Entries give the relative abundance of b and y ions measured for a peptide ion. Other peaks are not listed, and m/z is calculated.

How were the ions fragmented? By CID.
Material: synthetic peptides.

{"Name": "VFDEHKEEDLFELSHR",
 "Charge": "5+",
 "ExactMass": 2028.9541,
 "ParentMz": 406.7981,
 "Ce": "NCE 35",
 "ms2": [[133.741, 1, "y3^3+"], [156.593, 31, "y2^2+"], [171.436, 6, "y4^3+"], [175.119, 64, "y1"], [200.109, 52, "y3^2+"], [247.144, 128, "b2"], [252.794, 11, "b6^3+"], [256.651, 189, "y4^2+"], [263.473, 155, "y6^3+"], [295.808, 11, "b7^3+"], [301.168, 36, "y7^3+"], [312.178, 411, "y2"], [314.640, 28, "b5^2+"], [321.172, 116, "y5^2+"], [338.822, 12, "b8^3+"], [362.171, 300, "b3"], [377.165, 322, "b9^3+"], [378.687, 23, "b6^2+"], [394.706, 1000, "y6^2+"], [399.210, 476, "y3"], [414.859, 62, "b10^3+"], [425.539, 19, "y10^3+"], [443.209, 35, "b7^2+"], [451.248, 228, "y7^2+"], [463.882, 45, "b11^3+"], [468.237, 111, "y11^3+"], [491.214, 38, "b4"], [506.896, 96, "b12^3+"], [507.730, 61, "b8^2+"], [508.762, 110, "y8^2+"], [512.294, 184, "y4"], [513.923, 145, "y12^3+"], [544.591, 18, "b13^3+"], [556.937, 182, "y13^3+"], [565.243, 325, "b9^2+"], [573.283, 41, "y9^2+"], [573.602, 41, "b14^3+"], [595.280, 167, "y14^3+"], [621.786, 199, "b10^2+"], [628.273, 30, "b5"], [637.804, 45, "y10^2+"], [641.337, 54, "y5"], [644.302, 17, "y15^3+"], [695.320, 106, "b11^2+"], [701.852, 44, "y11^2+"], [756.367, 2, "b6"], [759.841, 90, "b12^2+"], [770.381, 2, "y12^2+"], [788.405, 5, "y6"], [816.383, 1, "b13^2+"], [885.410, 2, "b7"], [892.416, 3, "y14^2+"], [1016.516, 1, "y8"], [1129.480, 2, "b9"], [1145.559, 3, "y9"]]}

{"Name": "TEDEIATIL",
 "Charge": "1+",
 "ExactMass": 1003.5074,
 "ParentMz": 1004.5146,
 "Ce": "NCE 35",
 "ms2": [[346.124, 11, "b3"], [346.234, 11, "y3"], [417.271, 6, "y4"], [475.167, 11, "b4"], [530.355, 16, "y5"], [588.251, 55, "b5"], [659.288, 77, "b6"], [659.397, 77, "y6"], [760.336, 221, "b7"], [774.424, 4, "y7"], [873.420, 1000, "b8"], [903.467, 1, "y8"]]}

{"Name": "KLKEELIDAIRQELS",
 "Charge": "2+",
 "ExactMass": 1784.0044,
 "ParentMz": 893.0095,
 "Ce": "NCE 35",
 "ms2": [[348.177, 2, "y3"], [370.281, 56, "b3"], [466.246, 11, "y8^2+"], [476.235, 20, "y4"], [485.284, 17, "b8^2+"], [499.324, 34, "b4"], [577.345, 10, "b10^2+"], [579.330, 6, "y10^2+"], [628.366, 72, "b5"], [632.336, 470, "y5"], [643.851, 6, "y11^2+"], [655.396, 53, "b11^2+"], [708.372, 16, "y12^2+"], [719.425, 76, "b12^2+"], [741.451, 189, "b6"], [745.420, 179, "y6"], [772.420, 406, "y13^2+"], [783.946, 1000, "b13^2+"], [816.457, 941, "y7"], [828.962, 207, "y14^2+"], [854.535, 399, "b7"], [931.484, 671, "y8"], [969.562, 558, "b8"], [1040.599, 141, "b9"], [1044.568, 498, "y9"], [1153.683, 372, "b10"], [1157.652, 349, "y10"], [1286.695, 315, "y11"], [1309.784, 119, "b11"], [1415.738, 301, "y12"], [1437.842, 16, "b12"], [1543.833, 76, "y13"], [1566.885, 10, "b13"], [1656.917, 32, "y14"]]}

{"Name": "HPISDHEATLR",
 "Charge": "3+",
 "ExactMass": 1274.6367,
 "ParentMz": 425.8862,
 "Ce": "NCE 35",
 "ms2": [[175.119, 62, "y1"], [195.129, 13, "y3^2+"], [218.121, 1, "b4^2+"], [235.119, 79, "b2"], [275.635, 15, "b5^2+"], [288.203, 47, "y2"], [295.169, 14, "y5^2+"], [344.164, 241, "b6^2+"], [348.203, 54, "b3"], [363.698, 203, "y6^2+"], [389.251, 126, "y3"], [408.685, 276, "b7^2+"], [421.212, 10, "y7^2+"], [435.235, 55, "b4"], [444.204, 55, "b8^2+"], [460.288, 398, "y4"], [464.728, 89, "y8^2+"], [494.728, 31, "b9^2+"], [521.270, 141, "y9^2+"], [550.262, 137, "b5"], [551.270, 90, "b10^2+"], [569.796, 1000, "y10^2+"], [589.330, 273, "y5"], [687.321, 37, "b6"], [726.389, 28, "y6"], [816.363, 1, "b7"], [841.416, 7, "y7"], [887.401, 1, "b8"], [928.448, 53, "y8"], [1041.532, 1, "y9"]]}

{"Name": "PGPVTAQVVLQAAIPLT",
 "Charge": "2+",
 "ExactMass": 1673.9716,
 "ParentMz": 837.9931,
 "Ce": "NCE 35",
 "ms2": [[252.134, 1, "b3"], [330.202, 375, "y3"], [351.203, 3, "b4"], [443.286, 30, "y4"], [452.250, 2, "b5"], [514.324, 9, "y5"], [523.287, 2, "b6"], [585.361, 16, "y6"], [651.346, 8, "b7"], [713.419, 29, "y7"], [750.414, 26, "b8"], [826.503, 16, "y8"], [849.483, 32, "b9"], [925.572, 13, "y9"], [962.567, 32, "b10"], [1024.640, 5, "y10"], [1090.625, 43, "b11"], [1152.699, 1, "y11"], [1161.663, 30, "b12"], [1223.736, 1, "y12"], [1232.700, 63, "b13"], [1324.783, 3, "y13"], [1345.784, 1000, "b14"], [1423.852, 1, "y14"], [1442.837, 1, "b15"], [1555.921, 1, "b16"]]}

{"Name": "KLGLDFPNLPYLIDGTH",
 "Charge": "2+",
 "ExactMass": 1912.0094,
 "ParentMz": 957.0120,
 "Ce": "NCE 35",
 "ms2": [[314.146, 116, "y3"], [412.292, 62, "b4"], [429.173, 361, "y4"], [443.245, 18, "b8^2+"], [458.232, 9, "y8^2+"], [514.774, 20, "y9^2+"], [527.319, 329, "b5"], [542.257, 137, "y5"], [548.313, 18, "b10^2+"], [620.322, 39, "y11^2+"], [655.341, 160, "y6"], [674.387, 340, "b6"], [686.387, 56, "b12^2+"], [693.856, 36, "y12^2+"], [742.929, 41, "b13^2+"], [751.370, 22, "y13^2+"], [771.440, 41, "b7"], [800.443, 47, "b14^2+"], [818.404, 65, "y7"], [828.953, 49, "b15^2+"], [836.422, 26, "y15^2+"], [879.477, 122, "b16^2+"], [885.483, 134, "b8"], [892.965, 97, "y16^2+"], [915.457, 1000, "y8"], [998.567, 691, "b9"], [1028.541, 126, "y9"], [1095.620, 25, "b10"], [1142.584, 58, "y10"], [1239.637, 768, "y11"], [1258.683, 162, "b11"], [1371.767, 208, "b12"], [1386.705, 453, "y12"], [1484.851, 649, "b13"], [1501.732, 58, "y13"], [1599.878, 409, "b14"], [1614.816, 21, "y14"], [1656.900, 44, "b15"], [1671.838, 38, "y15"], [1757.947, 187, "b16"], [1784.922, 19, "y16"]]}

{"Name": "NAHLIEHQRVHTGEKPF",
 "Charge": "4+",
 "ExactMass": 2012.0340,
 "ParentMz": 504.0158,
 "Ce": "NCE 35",
 "ms2": [[162.077, 1, "b3^2+"], [166.086, 3, "y1"], [186.087, 28, "b2"], [196.121, 1, "y3^2+"], [263.139, 69, "y2"], [275.161, 2, "b5^2+"], [289.153, 8, "y5^2+"], [323.146, 37, "b3"], [339.676, 70, "y6^2+"], [339.682, 70, "b6^2+"], [367.197, 2, "b9^3+"], [391.234, 21, "y3"], [400.216, 13, "y10^3+"], [400.220, 13, "b10^3+"], [408.206, 46, "y7^2+"], [408.212, 46, "b7^2+"], [436.230, 59, "b4"], [445.902, 271, "y11^3+"], [445.906, 271, "b11^3+"], [457.740, 1000, "y8^2+"], [472.241, 51, "b8^2+"], [479.588, 44, "b12^3+"], [488.916, 76, "y12^3+"], [498.596, 6, "b13^3+"], [526.611, 134, "y13^3+"], [535.791, 38, "y9^2+"], [541.610, 16, "b14^3+"], [549.314, 31, "b5"], [550.291, 23, "b9^2+"], [577.298, 52, "y5"], [584.308, 74, "b15^3+"], [599.820, 104, "y10^2+"], [599.826, 104, "b10^2+"], [609.992, 255, "y15^3+"], [616.659, 39, "b16^3+"], [633.671, 79, "y16^3+"], [668.349, 112, "y11^2+"], [668.355, 112, "b11^2+"], [678.346, 76, "y6"], [678.357, 76, "b6"], [718.879, 1, "b12^2+"], [732.871, 17, "y12^2+"], [747.390, 3, "b13^2+"], [789.413, 31, "y13^2+"], [811.911, 19, "b14^2+"], [815.405, 7, "y7"], [815.416, 7, "b7"], [845.955, 13, "y14^2+"], [875.958, 2, "b15^2+"], [914.473, 1, "y8"], [914.484, 1, "y15^2+"], [943.474, 1, "b8"], [1099.576, 1, "b9"], [1198.633, 2, "y10"], [1198.644, 2, "b10"]]}

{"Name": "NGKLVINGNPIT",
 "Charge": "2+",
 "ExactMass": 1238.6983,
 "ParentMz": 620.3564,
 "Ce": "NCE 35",
 "ms2": [[233.150, 7, "y2"], [300.167, 18, "b3"], [313.205, 6, "b6^2+"], [330.202, 161, "y3"], [370.227, 8, "b7^2+"], [413.251, 34, "b4"], [444.245, 18, "y4"], [455.759, 39, "b9^2+"], [501.267, 77, "y5"], [504.285, 243, "b10^2+"], [512.319, 259, "b5"], [534.824, 23, "y10^2+"], [560.827, 1000, "b11^2+"], [563.335, 53, "y11^2+"], [625.403, 55, "b6"], [728.394, 208, "y7"], [739.446, 73, "b7"], [796.468, 23, "b8"], [827.462, 33, "y8"], [910.510, 241, "b9"], [940.546, 20, "y9"], [1007.563, 21, "b10"], [1068.641, 2, "y10"], [1120.647, 29, "b11"], [1125.663, 1, "y11"]]}

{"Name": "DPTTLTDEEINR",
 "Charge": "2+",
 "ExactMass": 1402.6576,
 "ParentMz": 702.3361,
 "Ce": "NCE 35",
 "ms2": [[213.087, 14, "b2"], [289.162, 161, "y2"], [314.135, 96, "b3"], [388.183, 2, "y6^2+"], [402.246, 131, "y3"], [415.182, 80, "b4"], [438.707, 5, "y7^2+"], [495.249, 29, "y8^2+"], [528.266, 233, "b5"], [531.289, 137, "y4"], [596.296, 76, "y10^2+"], [629.314, 223, "b6"], [644.823, 90, "y11^2+"], [660.331, 176, "y5"], [744.341, 67, "b7"], [775.358, 371, "y6"], [873.384, 66, "b8"], [876.406, 1000, "y7"], [989.490, 448, "y8"], [1002.426, 62, "b9"], [1090.537, 222, "y9"], [1115.510, 86, "b10"], [1191.585, 49, "y10"], [1229.553, 29, "b11"]]}

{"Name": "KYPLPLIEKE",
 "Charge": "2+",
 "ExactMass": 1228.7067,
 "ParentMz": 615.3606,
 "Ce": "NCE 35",
 "ms2": [[276.155, 39, "y2"], [292.166, 134, "b2"], [300.181, 1, "b5^2+"], [316.187, 1, "y5^2+"], [356.723, 2, "b6^2+"], [364.713, 7, "y6^2+"], [389.218, 3, "b3"], [405.198, 28, "y3"], [413.265, 3, "b7^2+"], [421.255, 12, "y7^2+"], [469.781, 38, "y8^2+"], [477.787, 3, "b8^2+"], [502.302, 71, "b4"], [518.282, 20, "y4"], [541.834, 15, "b9^2+"], [551.313, 221, "y9^2+"], [599.355, 4, "b5"], [631.366, 7, "y5"], [712.439, 25, "b6"], [728.419, 210, "y6"], [825.523, 104, "b7"], [841.503, 28, "y7"], [938.556, 1000, "y8"], [954.566, 149, "b8"], [1082.661, 28, "b9"], [1101.619, 300, "y9"]]}

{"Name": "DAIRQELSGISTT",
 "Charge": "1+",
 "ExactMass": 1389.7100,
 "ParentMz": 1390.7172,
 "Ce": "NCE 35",
 "ms2": [[421.229, 1, "y4"], [456.257, 23, "b4"], [478.251, 1, "y5"], [565.283, 5, "y6"], [584.315, 14, "b5"], [678.367, 9, "y7"], [713.358, 71, "b6"], [807.409, 2, "y8"], [826.442, 19, "b7"], [913.474, 18, "b8"], [935.468, 23, "y9"], [970.495, 29, "b9"], [1083.579, 28, "b10"], [1091.569, 28, "y10"], [1170.611, 30, "b11"], [1204.653, 37, "y11"], [1271.659, 89, "b12"], [1275.690, 1000, "y12"]]}

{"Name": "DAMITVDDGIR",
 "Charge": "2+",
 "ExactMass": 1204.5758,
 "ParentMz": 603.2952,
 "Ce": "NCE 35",
 "ms2": [[175.119, 11, "y1"], [187.071, 16, "b2"], [288.143, 13, "y5^2+"], [288.203, 13, "y2"], [318.112, 334, "b3"], [345.224, 35, "y3"], [388.201, 2, "y7^2+"], [431.196, 321, "b4"], [444.743, 23, "y8^2+"], [460.251, 49, "y4"], [510.263, 206, "y9^2+"], [532.244, 128, "b5"], [545.782, 19, "y10^2+"], [575.278, 279, "y5"], [631.312, 70, "b6"], [674.347, 241, "y6"], [746.339, 24, "b7"], [775.394, 1000, "y7"], [861.366, 19, "b8"], [888.479, 331, "y8"], [918.387, 12, "b9"], [1019.519, 23, "y9"], [1031.471, 42, "b10"], [1090.556, 1, "y10"]]}

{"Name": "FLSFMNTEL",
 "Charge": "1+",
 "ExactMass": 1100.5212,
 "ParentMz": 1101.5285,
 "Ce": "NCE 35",
 "ms2": [[348.192, 121, "b3"], [495.260, 132, "b4"], [607.276, 116, "y5"], [626.301, 323, "b5"], [740.344, 29, "b6"], [754.344, 167, "y6"], [841.376, 865, "y7"], [841.391, 865, "b7"], [954.460, 87, "y8"], [970.434, 1000, "b8"]]}

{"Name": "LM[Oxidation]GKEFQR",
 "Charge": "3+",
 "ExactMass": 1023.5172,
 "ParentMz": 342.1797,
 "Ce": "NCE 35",
 "ms2": [[152.092, 1, "y2^2+"], [175.119, 28, "y1"], [223.625, 10, "b4^2+"], [225.627, 5, "y3^2+"], [261.127, 39, "b2"], [288.147, 22, "b5^2+"], [290.148, 4, "y4^2+"], [303.178, 44, "y2"], [318.148, 5, "b3"], [354.195, 14, "y5^2+"], [361.681, 8, "b6^2+"], [382.706, 822, "y6^2+"], [425.710, 14, "b7^2+"], [446.243, 6, "b4"], [450.246, 49, "y3"], [456.224, 1000, "y7^2+"], [575.286, 4, "b5"], [579.289, 55, "y4"], [707.383, 1, "y5"], [722.354, 1, "b6"], [764.405, 1, "y6"]]}